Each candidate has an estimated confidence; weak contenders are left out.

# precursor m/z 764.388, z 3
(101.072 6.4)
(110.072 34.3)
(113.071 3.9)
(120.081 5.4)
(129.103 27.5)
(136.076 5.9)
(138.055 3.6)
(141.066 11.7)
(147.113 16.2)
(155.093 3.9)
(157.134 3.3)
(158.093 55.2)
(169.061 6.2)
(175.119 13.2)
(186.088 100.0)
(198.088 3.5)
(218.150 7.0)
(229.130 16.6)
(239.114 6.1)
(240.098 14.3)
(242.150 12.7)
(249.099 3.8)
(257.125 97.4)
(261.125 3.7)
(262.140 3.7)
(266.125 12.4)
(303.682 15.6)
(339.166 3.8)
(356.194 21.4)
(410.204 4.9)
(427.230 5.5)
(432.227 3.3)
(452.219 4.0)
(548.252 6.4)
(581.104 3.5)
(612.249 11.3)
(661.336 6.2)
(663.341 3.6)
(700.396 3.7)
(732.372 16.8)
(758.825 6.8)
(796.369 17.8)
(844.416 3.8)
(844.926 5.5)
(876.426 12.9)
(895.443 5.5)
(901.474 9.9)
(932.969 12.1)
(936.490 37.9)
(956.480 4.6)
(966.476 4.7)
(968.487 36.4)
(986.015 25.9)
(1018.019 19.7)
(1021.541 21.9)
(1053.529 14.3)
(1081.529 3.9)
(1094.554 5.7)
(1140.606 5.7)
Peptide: NAAVALQEERKDAVALC[+57.0215]SM[+15.9949]AK [near certain, 99%]
Mods: carbamidomethylation on C17 and oxidation on M19 | Calculated monoisotopic mass: 2290.1410 Da | Intensity explained: 74% | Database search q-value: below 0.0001 | Protein's organism: Homo sapiens | Observed mass: 2290.142 Da | Residues the ladder does not order: N1-A2, Q7-D12, A15-L16, S18-M19
Interpreted peaks:
- 186.09: b(2)
- 257.13: b(3)
- 158.09: a(2)
- 936.49: y(17)-CH4SO²⁺
- 968.49: y(17)²⁺
- 129.10: y(1)-H2O
- 986.02: y(18)-CH4SO²⁺
- 356.19: b(4)
- 1018.02: y(18)²⁺
- 796.37: y(7)
- 732.37: y(7)-CH4SO
- 229.13: a(3)
- 147.11: y(1)
- 240.10: b(3)-NH3
- 876.43: y(15)²⁺
- 242.15: internal LQ
- 932.97: y(16)²⁺
- 612.25: y(5)
- 218.15: y(2)
- 101.07: Q immonium
- 548.25: y(5)-CH4SO
- 169.06: b(2)-NH3
- 661.34: y(6)-CH4SO
- 239.11: b(3)-H2O
- 895.44: y(8)
- 427.23: b(5)
- 410.20: b(5)-NH3
- 966.48: y(9)
- 452.22: y(4)
- 339.17: b(4)-NH3
- 663.34: b(12)²⁺

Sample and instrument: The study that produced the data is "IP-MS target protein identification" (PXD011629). The sample: material: SDS-PAGE gel band of immunoprecipitate; treatment: immunoprecipitation with monoclonal antibody; extract: antibody pull-down, in-gel digest. Digestion was done with trypsin. Note that fragmentation was by HCD.